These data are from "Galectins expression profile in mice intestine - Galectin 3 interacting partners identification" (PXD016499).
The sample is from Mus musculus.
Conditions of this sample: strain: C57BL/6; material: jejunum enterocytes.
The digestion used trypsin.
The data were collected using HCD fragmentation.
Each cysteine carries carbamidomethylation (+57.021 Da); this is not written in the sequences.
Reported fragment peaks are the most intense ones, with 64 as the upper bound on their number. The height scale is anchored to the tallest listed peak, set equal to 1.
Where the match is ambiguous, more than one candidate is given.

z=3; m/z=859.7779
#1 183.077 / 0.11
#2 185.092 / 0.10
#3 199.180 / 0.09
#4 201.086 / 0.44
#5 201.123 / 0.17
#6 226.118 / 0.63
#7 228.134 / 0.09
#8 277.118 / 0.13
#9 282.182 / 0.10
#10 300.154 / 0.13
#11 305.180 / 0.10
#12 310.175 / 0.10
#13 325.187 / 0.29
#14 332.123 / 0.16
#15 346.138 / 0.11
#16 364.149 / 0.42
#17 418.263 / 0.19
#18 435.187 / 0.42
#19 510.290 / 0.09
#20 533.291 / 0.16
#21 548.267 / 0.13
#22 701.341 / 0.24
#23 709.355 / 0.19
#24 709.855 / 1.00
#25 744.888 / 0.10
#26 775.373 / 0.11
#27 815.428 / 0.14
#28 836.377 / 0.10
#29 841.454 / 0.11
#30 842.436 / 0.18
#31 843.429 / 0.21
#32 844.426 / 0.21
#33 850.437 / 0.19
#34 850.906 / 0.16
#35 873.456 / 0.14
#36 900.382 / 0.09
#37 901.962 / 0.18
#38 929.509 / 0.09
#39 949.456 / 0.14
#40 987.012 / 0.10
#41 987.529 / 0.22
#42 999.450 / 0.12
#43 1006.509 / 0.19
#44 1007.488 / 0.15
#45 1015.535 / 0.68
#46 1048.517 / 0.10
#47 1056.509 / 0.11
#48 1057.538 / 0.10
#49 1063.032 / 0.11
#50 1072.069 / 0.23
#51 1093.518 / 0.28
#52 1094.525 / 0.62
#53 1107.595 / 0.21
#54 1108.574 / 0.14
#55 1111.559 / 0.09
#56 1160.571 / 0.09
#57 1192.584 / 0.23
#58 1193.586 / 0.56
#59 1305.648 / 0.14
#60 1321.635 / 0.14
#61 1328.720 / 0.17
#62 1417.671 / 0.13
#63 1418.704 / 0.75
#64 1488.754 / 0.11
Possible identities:
- [+42.0106]-SAYALGGLGSGICPNKETLIDLGTK: 85%
Modified residues: acetylation on the N-terminus | Elemental formula: C112H185N29O38S | Calculated monoisotopic mass: 2576.3156 Da | Error: -1.4 ppm | Share of listed intensity explained: 34% | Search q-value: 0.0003 | Protein: Carbamoyl-phosphate synthase [ammonia], mitochondrial (Cps1, Q8C196) | Location: 588-612 | Observed mass: 2576.312 Da | Stretches of unproven order: S1-A2, G7-L8, S10-I12, P14-I20, G23-K25
Assigned peaks:
#1 183.077 / 0.11 = b2-H2O
#2 185.092 / 0.10 = ?
#3 199.180 / 0.09 = ?
#4 201.086 / 0.44 = b2
#5 201.123 / 0.17 = y4-NH3++
#6 226.118 / 0.63 = ?
#7 228.134 / 0.09 = int(LGG)
#8 277.118 / 0.13 = ?
#9 282.182 / 0.10 = ?
#10 300.154 / 0.13 = ?
#11 305.180 / 0.10 = y3
#12 310.175 / 0.10 = ?
#13 325.187 / 0.29 = ?
#14 332.123 / 0.16 = ?
#15 346.138 / 0.11 = b3-H2O
#16 364.149 / 0.42 = b3
#17 418.263 / 0.19 = y4
#18 435.187 / 0.42 = b4
#19 510.290 / 0.09 = ?
#20 533.291 / 0.16 = y5
#21 548.267 / 0.13 = b5
#22 701.341 / 0.24 = ?
#23 709.355 / 0.19 = ?
#24 709.855 / 1.00 = ?
#25 744.888 / 0.10 = y13++
#26 775.373 / 0.11 = ?
#27 815.428 / 0.14 = ?
#28 836.377 / 0.10 = ?
#29 841.454 / 0.11 = ?
#30 842.436 / 0.18 = ?
#31 843.429 / 0.21 = ?
#32 844.426 / 0.21 = ?
#33 850.437 / 0.19 = ?
#34 850.906 / 0.16 = b17-NH3++
#35 873.456 / 0.14 = y16++
#36 900.382 / 0.09 = ?
#37 901.962 / 0.18 = y17++
#38 929.509 / 0.09 = ?
#39 949.456 / 0.14 = ?
#40 987.012 / 0.10 = y19++
#41 987.529 / 0.22 = ?
#42 999.450 / 0.12 = ?
#43 1006.509 / 0.19 = y20-H2O++
#44 1007.488 / 0.15 = ?
#45 1015.535 / 0.68 = y20++
#46 1048.517 / 0.10 = ?
#47 1056.509 / 0.11 = ?
#48 1057.538 / 0.10 = ?
#49 1063.032 / 0.11 = ?
#50 1072.069 / 0.23 = y21++
#51 1093.518 / 0.28 = ?
#52 1094.525 / 0.62 = ?
#53 1107.595 / 0.21 = y22++
#54 1108.574 / 0.14 = ?
#55 1111.559 / 0.09 = ?
#56 1160.571 / 0.09 = ?
#57 1192.584 / 0.23 = ?
#58 1193.586 / 0.56 = ?
#59 1305.648 / 0.14 = ?
#60 1321.635 / 0.14 = ?
#61 1328.720 / 0.17 = y12
#62 1417.671 / 0.13 = ?
#63 1418.704 / 0.75 = ?
#64 1488.754 / 0.11 = y13